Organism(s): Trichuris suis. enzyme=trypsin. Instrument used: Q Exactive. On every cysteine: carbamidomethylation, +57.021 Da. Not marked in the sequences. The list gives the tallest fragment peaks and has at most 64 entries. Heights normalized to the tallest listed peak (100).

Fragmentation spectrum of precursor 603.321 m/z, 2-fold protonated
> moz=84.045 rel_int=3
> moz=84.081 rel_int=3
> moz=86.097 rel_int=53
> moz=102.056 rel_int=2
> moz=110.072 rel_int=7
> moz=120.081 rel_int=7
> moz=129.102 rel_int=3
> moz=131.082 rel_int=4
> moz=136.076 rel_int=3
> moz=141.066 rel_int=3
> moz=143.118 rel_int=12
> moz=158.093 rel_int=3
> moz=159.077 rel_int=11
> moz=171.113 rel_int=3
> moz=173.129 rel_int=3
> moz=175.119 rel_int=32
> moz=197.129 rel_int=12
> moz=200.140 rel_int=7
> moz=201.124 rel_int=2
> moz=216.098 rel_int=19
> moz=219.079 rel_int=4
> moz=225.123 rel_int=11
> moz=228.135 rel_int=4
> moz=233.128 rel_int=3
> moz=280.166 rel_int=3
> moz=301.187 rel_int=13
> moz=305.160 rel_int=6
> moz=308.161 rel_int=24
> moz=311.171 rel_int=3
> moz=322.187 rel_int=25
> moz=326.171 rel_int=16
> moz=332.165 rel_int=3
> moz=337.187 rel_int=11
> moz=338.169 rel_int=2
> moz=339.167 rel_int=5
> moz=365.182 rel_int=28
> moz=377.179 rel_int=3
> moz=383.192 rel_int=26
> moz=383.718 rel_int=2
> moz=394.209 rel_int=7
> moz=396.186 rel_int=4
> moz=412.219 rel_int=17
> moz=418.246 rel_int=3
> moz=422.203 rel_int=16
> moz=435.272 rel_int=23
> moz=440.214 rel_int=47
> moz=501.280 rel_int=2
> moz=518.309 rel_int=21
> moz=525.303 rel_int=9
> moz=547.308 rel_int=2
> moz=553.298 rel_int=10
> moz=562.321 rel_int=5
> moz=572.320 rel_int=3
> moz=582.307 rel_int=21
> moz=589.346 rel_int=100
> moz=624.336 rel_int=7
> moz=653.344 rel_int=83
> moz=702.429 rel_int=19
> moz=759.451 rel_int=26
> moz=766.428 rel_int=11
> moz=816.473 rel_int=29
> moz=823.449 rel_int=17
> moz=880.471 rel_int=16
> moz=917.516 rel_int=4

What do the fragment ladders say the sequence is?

A precursor at m/z 603.321 with charge 2+ means a neutral mass of 1204.627 Da.

Beginning at water plus a proton (19.018), read the y ions from the C-terminus:
y1 175.119: +156.101 = R
y2 322.187: +147.068 = F
y3 435.272: +113.085 = L/I
y4 582.307: +147.035 = M(+15.99)
y5 653.344: +71.037 = A
y6 766.428: +113.084 = L/I
y7 823.449: +57.021 = G
y8 880.471: +57.022 = G
From: last y ion; to: whole peptide (MH+); difference: 325.16 = an open gap

The b ladder begins at 1.007 (a proton) and is read from the N-terminus:
b 225.123: +224.116 = an open gap
b 326.171: +101.048 = T
b 383.192: +57.021 = G
b 440.214: +57.022 = G
b 553.298: +113.084 = L/I
b 624.336: +71.038 = A

The steps fix <224.116>TGGLAM(ox)LFR, where a mass stands for residues that they leave open. Mass does not tell L from I, so L stands for either.

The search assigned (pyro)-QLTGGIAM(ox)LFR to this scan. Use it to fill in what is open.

The gap of 224.116 is (pyro)-QL, calculated 224.116.
The whole peptide comes to 1204.627 Da, against 1204.627 measured.

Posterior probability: 0.99
Fragment annotation: 84.045 a1; 86.097 Imm-L/I; 120.081 Imm-F; 131.082 TG-CO internal; 141.066 TG-H2O internal; 143.118 GI-CO internal; 158.093 y1-NH3; 159.077 TG internal; 171.113 GI internal; 175.119 y1; 197.129 a2; 216.098 TGG internal; 219.079 AM(ox) internal; 225.123 b2; 228.135 GGI internal; 305.160 y2-NH3; 308.161 b3-H2O; 322.187 y2; 326.171 b3; 332.165 IAM(ox) internal; 365.182 b4-H2O; 383.192 b4; 383.718 y6²⁺; 412.219 a5; 418.246 y3-NH3; 422.203 b5-H2O; 435.272 y3; 440.214 b5; 518.309 y4-CH4SO; 525.303 a6; 553.298 b6; 582.307 y4; 589.346 y5-CH4SO; 624.336 b7; 653.344 y5; 702.429 y6-CH4SO; 759.451 y7-CH4SO; 766.428 y6; 816.473 y8-CH4SO; 823.449 y7; 880.471 y8; 917.516 y9-CH4SO